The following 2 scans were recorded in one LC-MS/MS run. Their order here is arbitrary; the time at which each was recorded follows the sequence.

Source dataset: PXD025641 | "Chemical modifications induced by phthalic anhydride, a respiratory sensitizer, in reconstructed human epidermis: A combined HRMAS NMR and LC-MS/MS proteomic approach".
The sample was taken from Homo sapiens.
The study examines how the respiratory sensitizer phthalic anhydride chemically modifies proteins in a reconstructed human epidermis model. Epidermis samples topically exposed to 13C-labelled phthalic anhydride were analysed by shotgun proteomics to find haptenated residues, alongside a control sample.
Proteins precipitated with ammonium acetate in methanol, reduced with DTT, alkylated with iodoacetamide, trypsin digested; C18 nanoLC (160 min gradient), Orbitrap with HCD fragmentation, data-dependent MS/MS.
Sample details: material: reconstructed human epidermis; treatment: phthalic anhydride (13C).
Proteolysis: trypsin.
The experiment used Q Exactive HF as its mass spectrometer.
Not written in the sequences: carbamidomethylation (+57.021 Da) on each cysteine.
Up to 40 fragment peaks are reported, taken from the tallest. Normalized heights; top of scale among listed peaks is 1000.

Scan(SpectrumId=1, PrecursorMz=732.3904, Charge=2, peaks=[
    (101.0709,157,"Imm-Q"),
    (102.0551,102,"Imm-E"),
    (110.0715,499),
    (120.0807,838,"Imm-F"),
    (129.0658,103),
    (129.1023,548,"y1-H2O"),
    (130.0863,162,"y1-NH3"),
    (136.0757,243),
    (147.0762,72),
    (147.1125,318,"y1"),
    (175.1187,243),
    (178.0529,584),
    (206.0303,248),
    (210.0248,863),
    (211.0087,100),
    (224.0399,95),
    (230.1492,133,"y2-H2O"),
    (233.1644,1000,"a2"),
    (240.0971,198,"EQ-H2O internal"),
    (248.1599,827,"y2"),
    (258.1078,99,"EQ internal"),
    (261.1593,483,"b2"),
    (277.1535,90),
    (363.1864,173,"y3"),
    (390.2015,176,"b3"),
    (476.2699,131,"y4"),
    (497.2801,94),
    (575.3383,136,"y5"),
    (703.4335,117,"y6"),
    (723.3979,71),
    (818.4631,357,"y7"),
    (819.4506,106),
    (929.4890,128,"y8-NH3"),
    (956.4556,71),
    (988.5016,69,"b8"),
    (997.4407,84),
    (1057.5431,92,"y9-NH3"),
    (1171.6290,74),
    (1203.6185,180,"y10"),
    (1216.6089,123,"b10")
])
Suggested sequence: FLEQQN[+0.9840]KVLDTK - 0.99
Elution time: 64.6 minutes

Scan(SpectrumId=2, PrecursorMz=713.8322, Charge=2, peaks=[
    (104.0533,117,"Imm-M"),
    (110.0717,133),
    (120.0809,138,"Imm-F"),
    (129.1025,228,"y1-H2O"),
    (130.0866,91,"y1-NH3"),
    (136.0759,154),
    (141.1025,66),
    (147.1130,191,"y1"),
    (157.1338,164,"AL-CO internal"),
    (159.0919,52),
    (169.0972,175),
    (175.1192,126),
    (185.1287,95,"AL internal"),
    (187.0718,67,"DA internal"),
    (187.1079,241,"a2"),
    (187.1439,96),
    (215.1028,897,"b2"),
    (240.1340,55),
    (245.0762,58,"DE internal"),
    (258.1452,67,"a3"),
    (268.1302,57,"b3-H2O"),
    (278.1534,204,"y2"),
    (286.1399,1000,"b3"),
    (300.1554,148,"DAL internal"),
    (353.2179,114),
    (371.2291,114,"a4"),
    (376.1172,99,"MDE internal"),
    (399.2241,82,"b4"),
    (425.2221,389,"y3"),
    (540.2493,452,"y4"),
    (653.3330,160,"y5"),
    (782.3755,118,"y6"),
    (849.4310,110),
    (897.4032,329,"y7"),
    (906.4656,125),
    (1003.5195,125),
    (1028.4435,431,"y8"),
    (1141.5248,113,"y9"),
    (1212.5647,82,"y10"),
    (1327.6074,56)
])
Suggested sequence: VDALMDEIN[+0.9840]FMK - 0.99
Elution time: 130.7 minutes